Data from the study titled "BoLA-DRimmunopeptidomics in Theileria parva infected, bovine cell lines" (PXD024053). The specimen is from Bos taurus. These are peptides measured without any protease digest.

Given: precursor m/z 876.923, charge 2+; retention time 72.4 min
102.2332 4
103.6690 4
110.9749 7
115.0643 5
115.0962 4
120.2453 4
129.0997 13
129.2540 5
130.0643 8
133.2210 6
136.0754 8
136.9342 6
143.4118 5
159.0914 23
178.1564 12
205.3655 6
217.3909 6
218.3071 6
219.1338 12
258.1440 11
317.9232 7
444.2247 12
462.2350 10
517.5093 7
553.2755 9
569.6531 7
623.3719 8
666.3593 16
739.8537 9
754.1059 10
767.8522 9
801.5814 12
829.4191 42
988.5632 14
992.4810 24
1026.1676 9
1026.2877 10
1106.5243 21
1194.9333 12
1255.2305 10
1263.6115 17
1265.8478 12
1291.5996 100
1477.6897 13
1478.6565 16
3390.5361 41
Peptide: [Gln->pyro-Glu]-QGRVEIYYNGQWGTV [very high]
Chemical formula: C80H113N21O24
Calculated mass: 1751.8267 Da
Intensity explained: 54%
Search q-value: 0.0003
From protein: Galectin-3-binding protein (LGALS3BP, A7E3W2)
Organism: Bos taurus
Neutral mass: 1751.831 Da
Residues whose order the peaks leave open: Q1-E5, G10-Q11, T14-V15
Assignments:
136.0754	Imm-Y
159.0914	Imm-W
219.1338	y2
258.1440	y3-H2O
444.2247	y4-H2O
462.2350	y4
553.2755	b5
666.3593	b6
767.8522	b13^2+
829.4191	b7
992.4810	b8
1106.5243	b9
1263.6115	a11
1291.5996	b11
1477.6897	b12